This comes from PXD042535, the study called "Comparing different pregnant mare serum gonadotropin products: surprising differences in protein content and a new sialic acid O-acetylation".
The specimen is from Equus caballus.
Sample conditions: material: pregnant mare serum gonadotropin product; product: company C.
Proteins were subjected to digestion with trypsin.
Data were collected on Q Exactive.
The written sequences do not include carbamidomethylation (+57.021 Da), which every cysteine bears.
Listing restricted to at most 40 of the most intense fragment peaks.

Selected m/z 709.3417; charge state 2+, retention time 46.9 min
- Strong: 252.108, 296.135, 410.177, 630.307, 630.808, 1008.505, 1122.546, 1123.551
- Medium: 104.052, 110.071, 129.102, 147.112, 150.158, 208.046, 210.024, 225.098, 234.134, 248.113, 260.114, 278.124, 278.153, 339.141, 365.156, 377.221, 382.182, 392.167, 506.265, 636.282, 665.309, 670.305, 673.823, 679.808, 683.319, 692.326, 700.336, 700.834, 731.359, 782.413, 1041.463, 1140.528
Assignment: ASHNPEYLEVMK
Assignment confidence: near certain, 99%
Chemical formula: C62H96N16O20S | Precursor mass error: -1.3 ppm | Share of listed intensity explained: 87% | Protein match: Lipocalin/cytosolic fatty-acid binding domain-containing protein (LOC100050100, A0A9L0RPN5) | Organism: Equus caballus | Specificity: one end was not made by the enzyme | Residues whose order the peaks leave open: P5-E6, Y7-L8
Peak identities: y(8) at 1008.505; b(4) at 410.177; y(10)++ iso1 at 630.808; b(3) at 296.135; y(10)++ at 630.307; int. HN at 252.108; y(9) iso1 at 1123.551; y(9) at 1122.546; y(2) at 278.153; b(3)-H2O at 278.124; H immonium at 110.071; precursor-NH3++ at 700.834; y(1) at 147.112; a(4) at 382.182; int. SH at 225.098; int. PEYLEV at 731.359; b(9) at 1041.463; y(4) at 506.265; int. SHN at 339.141; y(11)++ at 673.823; y(3) at 377.221; y(1)-H2O at 129.102; y(6) at 782.413; b(10) at 1140.528; precursor-H2O++ at 700.336; b(4)-H2O at 392.167; y(11)-NH3++ at 665.309; M immonium at 104.052